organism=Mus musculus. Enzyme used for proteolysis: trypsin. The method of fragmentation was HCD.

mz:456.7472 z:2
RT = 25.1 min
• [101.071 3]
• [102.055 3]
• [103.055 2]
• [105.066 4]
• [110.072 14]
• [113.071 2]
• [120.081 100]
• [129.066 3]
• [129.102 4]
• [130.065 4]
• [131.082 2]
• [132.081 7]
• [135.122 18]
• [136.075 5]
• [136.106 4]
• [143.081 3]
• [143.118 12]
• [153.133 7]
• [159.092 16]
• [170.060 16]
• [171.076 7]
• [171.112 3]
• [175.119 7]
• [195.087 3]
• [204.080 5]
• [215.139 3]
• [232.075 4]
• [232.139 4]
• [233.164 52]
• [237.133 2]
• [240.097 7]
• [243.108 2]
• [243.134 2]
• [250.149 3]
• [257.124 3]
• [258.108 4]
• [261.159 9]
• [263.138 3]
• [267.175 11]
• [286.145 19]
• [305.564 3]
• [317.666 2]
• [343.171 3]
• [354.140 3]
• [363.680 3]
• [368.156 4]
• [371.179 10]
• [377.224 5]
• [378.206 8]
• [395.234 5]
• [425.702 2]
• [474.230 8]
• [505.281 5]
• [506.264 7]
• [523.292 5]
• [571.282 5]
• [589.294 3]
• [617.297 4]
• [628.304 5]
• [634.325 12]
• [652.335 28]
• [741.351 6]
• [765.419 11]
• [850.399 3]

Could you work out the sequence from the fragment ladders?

The neutral mass of the precursor (m/z 456.7472, 2+) is 911.480 Da.

y fragments, read from the C-terminus, starting with one water and one proton (19.018):
y1 153.133: +134.115 = K(+6.02)
y2 267.175: +114.042 = N
y3 395.234: +128.059 = Q
y4 523.292: +128.058 = Q
y5 652.335: +129.043 = E
y6 765.419: +113.084 = L/I
The whole peptide (MH+) lies 147.07 above the last y ion, matching F

Matched peptide: FLEQQNK(+6.02). Calculated mass: 911.481 Da. These steps cannot tell L from I.

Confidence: 0.99
Fragment assignments:
mz,ion
101.071,immonium Q
102.055,immonium E
120.081,immonium F
135.122,y1-H2O
136.106,y1-NH3
153.133,y1
215.139,LE-CO internal
233.164,a2
240.097,EQ-H2O internal
243.108,QN internal
243.134,LE internal
250.149,y2-NH3
257.124,QQ internal
258.108,EQ internal
261.159,b2
267.175,y2
317.666,y5-H2O^2
377.224,y3-H2O
378.206,y3-NH3
395.234,y3
505.281,y4-H2O
506.264,y4-NH3
523.292,y4
628.304,b5-H2O
634.325,y5-H2O
652.335,y5
765.419,y6